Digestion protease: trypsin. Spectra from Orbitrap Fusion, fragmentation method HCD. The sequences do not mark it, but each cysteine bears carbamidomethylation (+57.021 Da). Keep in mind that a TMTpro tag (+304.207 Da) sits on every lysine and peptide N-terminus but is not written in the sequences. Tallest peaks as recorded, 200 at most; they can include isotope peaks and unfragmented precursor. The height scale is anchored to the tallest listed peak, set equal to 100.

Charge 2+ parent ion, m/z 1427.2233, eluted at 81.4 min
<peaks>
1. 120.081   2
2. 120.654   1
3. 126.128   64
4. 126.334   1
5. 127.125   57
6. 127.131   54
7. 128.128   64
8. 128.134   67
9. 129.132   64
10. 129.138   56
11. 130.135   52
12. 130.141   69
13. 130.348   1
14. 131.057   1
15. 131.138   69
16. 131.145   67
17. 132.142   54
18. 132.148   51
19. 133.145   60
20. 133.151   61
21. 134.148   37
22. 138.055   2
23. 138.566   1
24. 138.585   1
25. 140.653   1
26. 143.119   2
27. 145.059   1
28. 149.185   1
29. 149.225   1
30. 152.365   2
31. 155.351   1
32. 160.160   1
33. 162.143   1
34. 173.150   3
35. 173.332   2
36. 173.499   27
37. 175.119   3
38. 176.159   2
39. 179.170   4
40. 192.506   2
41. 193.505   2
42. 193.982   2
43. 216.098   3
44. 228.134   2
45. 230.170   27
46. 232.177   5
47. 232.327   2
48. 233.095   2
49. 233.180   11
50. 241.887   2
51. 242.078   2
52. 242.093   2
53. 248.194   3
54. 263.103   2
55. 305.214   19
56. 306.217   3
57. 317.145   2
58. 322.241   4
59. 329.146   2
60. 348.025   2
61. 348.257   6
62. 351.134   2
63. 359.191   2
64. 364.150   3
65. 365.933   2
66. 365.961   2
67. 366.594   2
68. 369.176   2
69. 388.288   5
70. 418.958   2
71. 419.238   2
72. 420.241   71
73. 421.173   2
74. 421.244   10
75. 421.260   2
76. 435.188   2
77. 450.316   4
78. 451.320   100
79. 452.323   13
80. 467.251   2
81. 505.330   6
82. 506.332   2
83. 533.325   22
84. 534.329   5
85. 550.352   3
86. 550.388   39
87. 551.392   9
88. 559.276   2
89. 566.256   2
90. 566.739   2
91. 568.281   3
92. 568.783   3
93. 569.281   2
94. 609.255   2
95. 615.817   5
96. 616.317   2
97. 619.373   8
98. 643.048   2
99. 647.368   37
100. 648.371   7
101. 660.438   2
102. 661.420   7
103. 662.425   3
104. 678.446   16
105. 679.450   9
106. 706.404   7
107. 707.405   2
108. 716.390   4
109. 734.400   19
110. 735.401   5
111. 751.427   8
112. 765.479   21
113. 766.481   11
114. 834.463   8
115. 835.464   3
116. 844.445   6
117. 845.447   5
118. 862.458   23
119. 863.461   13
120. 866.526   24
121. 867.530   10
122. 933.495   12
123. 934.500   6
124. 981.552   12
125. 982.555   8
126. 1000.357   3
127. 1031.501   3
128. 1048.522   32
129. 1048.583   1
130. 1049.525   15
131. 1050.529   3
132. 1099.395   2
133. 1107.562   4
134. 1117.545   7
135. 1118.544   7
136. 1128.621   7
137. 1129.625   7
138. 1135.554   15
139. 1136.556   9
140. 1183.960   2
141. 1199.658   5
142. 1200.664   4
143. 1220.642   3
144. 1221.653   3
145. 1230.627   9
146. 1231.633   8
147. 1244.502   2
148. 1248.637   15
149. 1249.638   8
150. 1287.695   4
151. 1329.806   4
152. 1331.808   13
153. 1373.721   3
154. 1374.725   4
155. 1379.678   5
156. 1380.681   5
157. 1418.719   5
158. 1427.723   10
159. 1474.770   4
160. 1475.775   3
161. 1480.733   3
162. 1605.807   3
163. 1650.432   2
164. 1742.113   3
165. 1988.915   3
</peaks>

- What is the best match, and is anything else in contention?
  DLNSQADSLMTSSAFDTSQVK
Confidence: very high, 99%

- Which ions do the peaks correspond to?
  451.320  y(1)
550.388  y(2)
678.446  y(3)
765.479  y(4)
866.526  y(5)
981.552  y(6)
1128.621  y(7)
1199.658  y(8)
1373.721  y(10)
1474.770  y(11)
1605.807  y(12)
420.241  b(1)
533.325  b(2)
647.368  b(3)
734.400  b(4)
862.458  b(5)
933.495  b(6)
1048.522  b(7)
1135.554  b(8)
1248.637  b(9)
1379.678  b(10)
1480.733  b(11)
660.438  y(3)-H2O
661.420  y(3)-NH3
716.390  b(4)-H2O
844.445  b(5)-H2O
1031.501  b(7)-NH3
1117.545  b(8)-H2O
1230.627  b(9)-H2O
505.330  a(2)
619.373  a(3)
706.404  a(4)
834.463  a(5)
1107.562  a(8)
1220.642  a(9)
1418.719  p-NH3(2+)
216.098  int(SQ)
228.134  int(LN)
233.095  int(MT)
263.103  int(FD)
317.145  int(TSQ)
364.150  int(FDT)
421.173  int(SAFD)
435.188  int(AFDT)
120.081  Imm-F
305.214  tag ion
126.128  reporter ion
127.125  reporter ion
127.131  reporter ion
128.128  reporter ion
128.134  reporter ion
129.132  reporter ion
129.138  reporter ion
130.135  reporter ion
130.141  reporter ion
131.138  reporter ion
131.145  reporter ion
132.142  reporter ion
132.148  reporter ion
133.145  reporter ion
133.151  reporter ion
134.148  reporter ion
306.217  tag ion+i
421.244  b(1)+i
452.323  y(1)+i
506.332  a(2)+i
534.329  b(2)+i
551.392  y(2)+i
648.371  b(3)+i
662.425  y(3)-NH3+i
679.450  y(3)+i
707.405  a(4)+i
735.401  b(4)+i
766.481  y(4)+i
835.464  a(5)+i
845.447  b(5)-H2O+i
863.461  b(5)+i
867.530  y(5)+i
934.500  b(6)+i
982.555  y(6)+i
1049.525  b(7)+i
1050.529  b(7)+2i
1118.544  b(8)-H2O+i
1129.625  y(7)+i
1136.556  b(8)+i
1200.664  y(8)+i
1221.653  a(9)+i
1231.633  b(9)-H2O+i
1249.638  b(9)+i
1374.725  y(10)+i
1380.681  b(10)+i
1475.775  y(11)+i